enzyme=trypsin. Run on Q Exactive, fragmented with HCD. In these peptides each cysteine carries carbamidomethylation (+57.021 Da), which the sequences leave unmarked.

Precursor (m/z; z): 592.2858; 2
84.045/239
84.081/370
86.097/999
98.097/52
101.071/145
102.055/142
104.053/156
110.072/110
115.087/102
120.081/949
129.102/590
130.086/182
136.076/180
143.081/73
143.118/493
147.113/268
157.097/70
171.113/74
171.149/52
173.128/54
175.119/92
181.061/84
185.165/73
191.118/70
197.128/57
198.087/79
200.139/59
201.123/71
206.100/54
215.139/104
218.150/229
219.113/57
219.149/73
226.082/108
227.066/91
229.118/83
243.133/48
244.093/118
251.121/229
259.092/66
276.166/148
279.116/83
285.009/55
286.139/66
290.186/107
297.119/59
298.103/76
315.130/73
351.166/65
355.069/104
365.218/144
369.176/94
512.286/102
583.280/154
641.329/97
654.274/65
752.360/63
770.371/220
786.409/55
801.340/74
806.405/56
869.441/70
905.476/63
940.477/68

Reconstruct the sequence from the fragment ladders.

The precursor ion at m/z 592.2858 carries charge 2+, so its neutral mass is 1182.557 Da.

y-ion series, C-terminus onward, starting at 19.018 (water plus a proton):
y1 147.113: +128.095 = K
y2 218.150: +71.037 = A
y3 365.218: +147.068 = F
y4 512.286: +147.068 = F
y5 641.329: +129.043 = E
y6 770.371: +129.042 = E
y7 869.441: +99.070 = V
y8 940.477: +71.036 = A
Taking the last y ion from MH+ leaves 243.09 = perhaps D + Q, or E + N, or G + W (order unknown)

b ions: N-terminus first, starting mass one proton (1.007):
b2 244.093: +243.086 = perhaps D + Q, or E + N, or G + W (order unknown)
b3 315.130: +71.037 = A

These steps get as far as {243.086}AVEEFFAK, leaving the gaps open.

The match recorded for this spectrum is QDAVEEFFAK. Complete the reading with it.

- QD: calculated 243.086, observed 243.086
Its calculated mass is 1182.556 Da, and the precursor gives 1182.557.

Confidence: almost certain
Assignments:
  147.113 y1
  218.150 y2
  365.218 y3
  512.286 y4
  641.329 y5
  770.371 y6
  869.441 y7
  940.477 y8
  244.093 b2
  315.130 b3
  129.102 y1-18
  130.086 y1-17
  200.139 y2-18
  201.123 y2-17
  752.360 y6-18
  226.082 b2-18
  227.066 b2-17
  297.119 b3-18
  298.103 b3-17
  654.274 b6-18
  801.340 b7-18
  101.071 a1
  583.280 prec-18^2
  286.139 int DAV
  84.045 imm. E-18
  84.081 imm. K-17
  102.055 imm. E
  120.081 imm. F